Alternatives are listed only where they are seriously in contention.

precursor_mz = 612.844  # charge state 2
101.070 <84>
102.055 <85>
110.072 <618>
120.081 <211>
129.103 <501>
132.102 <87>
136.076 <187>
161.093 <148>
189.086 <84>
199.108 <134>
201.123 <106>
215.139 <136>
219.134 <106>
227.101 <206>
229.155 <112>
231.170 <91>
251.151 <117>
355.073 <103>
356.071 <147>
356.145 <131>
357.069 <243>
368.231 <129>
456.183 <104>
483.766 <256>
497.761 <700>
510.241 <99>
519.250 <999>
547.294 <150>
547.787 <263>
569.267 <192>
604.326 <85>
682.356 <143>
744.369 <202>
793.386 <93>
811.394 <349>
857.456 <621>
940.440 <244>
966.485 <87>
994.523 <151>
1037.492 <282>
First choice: KLQC[Carbamidomethyl]VDLHVI (confidence 60%)
Explained peaks: 132.102: y1 | 231.170: y2 | 368.231: y3 | 744.369: b6 | 857.456: b7 | 994.523: b8 | 497.761: b8²⁺ | 547.294: b9²⁺ | 604.326: precursor-NH3²⁺ | 101.070: imm Q | 110.072: imm H

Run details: Source organism: Homo sapiens. Hypotonic sperm lysis, reduction/alkylation, HCl acid extraction and TCA precipitation of protamines; SDS-PAGE protamine 1/2 bands digested with trypsin, chymotrypsin or elastase; nanoLC C18 30 min gradient, Orbitrap Fusion Lumos data-dependent MS/MS. Experimental condition: material: sperm; extract: acid-extracted protamines, gel bands of protamine 1 and 2. The protease here was trypsin. Note that the instrument was Orbitrap Fusion Lumos.